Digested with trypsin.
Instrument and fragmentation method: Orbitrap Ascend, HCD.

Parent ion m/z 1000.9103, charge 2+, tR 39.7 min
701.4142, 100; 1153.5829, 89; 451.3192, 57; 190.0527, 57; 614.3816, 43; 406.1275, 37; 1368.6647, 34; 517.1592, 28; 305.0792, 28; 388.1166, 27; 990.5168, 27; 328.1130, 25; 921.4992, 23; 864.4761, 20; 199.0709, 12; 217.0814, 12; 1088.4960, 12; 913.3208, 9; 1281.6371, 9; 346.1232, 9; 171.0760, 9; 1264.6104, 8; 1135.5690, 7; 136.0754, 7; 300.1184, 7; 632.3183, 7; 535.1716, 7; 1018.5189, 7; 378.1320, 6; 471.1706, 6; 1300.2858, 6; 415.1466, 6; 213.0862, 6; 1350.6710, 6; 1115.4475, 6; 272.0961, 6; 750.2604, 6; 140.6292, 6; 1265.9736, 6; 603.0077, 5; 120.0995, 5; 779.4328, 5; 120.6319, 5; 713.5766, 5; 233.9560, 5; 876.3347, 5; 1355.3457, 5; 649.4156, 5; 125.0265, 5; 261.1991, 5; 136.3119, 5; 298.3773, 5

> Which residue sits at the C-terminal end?
Residue: lysine (K).

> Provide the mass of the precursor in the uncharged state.
The calculation (m/z − 1.00728) × 2 returns 1999.806 Da.

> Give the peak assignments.
- y1+ +K[+304.2071], 451.3192
- y2+ +Y, 614.3816
- y3+ +S, 701.4142
- y4+ +Y, 864.4761
- y5+ +G, 921.4992
- y6+ +S[+79.9663], 1088.4960
- b1+ +[+42.0106]-M[+15.9949], 190.0527
- b2+ +D, 305.0792
- b3+ +T, 406.1275
- b4+ +E, 535.1716
- b6+ +SQ, 750.2604
- b7+ +Y, 913.3208
- y6-H3PO4+, 990.5168
- y7-H3PO4+, 1153.5829
- y8-H3PO4+, 1281.6371
- y9-H3PO4+, 1368.6647
- b3-H2O+, 388.1166
- b4-CH4SO+, 471.1706
- b4-H2O+, 517.1592
- a3+, 378.1320
- internal DT-H2O, 199.0709
- internal DT, 217.0814
- internal DTE-H2O, 328.1130
- internal DTE, 346.1232
- imm(Y), 136.0754

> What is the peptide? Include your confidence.
- [+42.0106]-M[+15.9949]DTESQYS[+79.9663]GYSYK[+304.2071]	99%

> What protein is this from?
Vang-like protein 2 (VANGL2, Q9ULK5), residues 1 to 13.

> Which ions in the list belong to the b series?
b1, b2, b3, b4, b6 and b7.

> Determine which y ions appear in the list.
y1, y2, y3, y4, y5 and y6.

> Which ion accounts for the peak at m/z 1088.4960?
The m/z 1088.4960 peak is y6+, meaning the last 6 residues (SGYSYK), charge 1+.